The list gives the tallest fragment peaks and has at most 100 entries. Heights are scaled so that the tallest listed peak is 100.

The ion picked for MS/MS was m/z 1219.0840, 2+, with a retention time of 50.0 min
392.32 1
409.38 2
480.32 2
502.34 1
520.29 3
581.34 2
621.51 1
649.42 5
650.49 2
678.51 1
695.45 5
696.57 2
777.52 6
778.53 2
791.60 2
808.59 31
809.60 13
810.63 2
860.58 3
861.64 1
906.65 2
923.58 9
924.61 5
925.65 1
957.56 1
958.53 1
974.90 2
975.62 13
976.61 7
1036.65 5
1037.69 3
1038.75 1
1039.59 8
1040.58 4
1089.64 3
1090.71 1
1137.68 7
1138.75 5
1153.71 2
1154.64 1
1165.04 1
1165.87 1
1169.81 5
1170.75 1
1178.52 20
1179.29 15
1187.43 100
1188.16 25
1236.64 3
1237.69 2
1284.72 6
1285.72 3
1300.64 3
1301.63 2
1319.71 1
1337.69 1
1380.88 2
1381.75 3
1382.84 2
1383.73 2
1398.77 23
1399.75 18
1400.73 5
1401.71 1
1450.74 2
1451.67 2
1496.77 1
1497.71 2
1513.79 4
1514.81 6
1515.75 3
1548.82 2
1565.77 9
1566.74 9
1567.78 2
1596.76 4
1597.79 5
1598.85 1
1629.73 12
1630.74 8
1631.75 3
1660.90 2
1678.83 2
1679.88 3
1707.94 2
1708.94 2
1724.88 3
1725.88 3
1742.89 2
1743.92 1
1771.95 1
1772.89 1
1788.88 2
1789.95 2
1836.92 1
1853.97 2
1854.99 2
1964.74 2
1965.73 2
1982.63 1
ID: (+304.21)-SQEQM(+15.99)DNFTLDINTAYAR (prob. 0.99)
PTMs: an iTRAQ 8-plex tag on the N-terminus and oxidation on M5 | Elemental formula: C96[13C]7H161N28[15N]O37S | Theoretical neutral mass: 2436.1534 Da | Precursor mass error: +0.0 ppm | Share of listed intensity explained: 41% | Backbone bonds with an ion: 13 of 17 | Residues the ladder does not order: S1-Q2, A15-R18
Matched peaks: {"y7": 808.59, "y12": 1398.77, "y12 M+1": 1399.75, "y7 M+1": 809.60, "b11": 1629.73, "y8": 923.58, "b6": 1039.59, "b11 M+1": 1630.74, "y10": 1137.68, "b4": 777.52, "b10": 1514.81, "y11": 1284.72, "y10 M+1": 1138.75, "y9": 1036.65, "y6": 695.45, "b3": 649.42, "y13": 1513.79, "b6 M+1": 1040.58, "y12-NH3": 1381.75, "y9 M+1": 1037.69, "b10 M+1": 1515.75, "y11 M+1": 1285.72, "b12-H2O": 1724.88, "b2": 520.29, "b8": 1300.64, "y5": 581.34, "b12": 1742.89, "y12-NH3 M+1": 1382.84, "y6 M+1": 696.57, "b8 M+1": 1301.63, "y4": 480.32, "b3 M+1": 650.49, "b4 M+1": 778.53, "b12 M+1": 1743.92}

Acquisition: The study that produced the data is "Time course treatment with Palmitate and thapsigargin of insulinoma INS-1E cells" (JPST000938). The biological source of the sample is Rattus rattus. Experimental condition: material: INS-1E insulinoma cells; strain: INS-1E. Digestion enzyme: trypsin. MS instrument: LTQ Orbitrap Velos | fragmentation: CID. Low-resolution MS/MS; allow 0.5 m/z on fragment masses.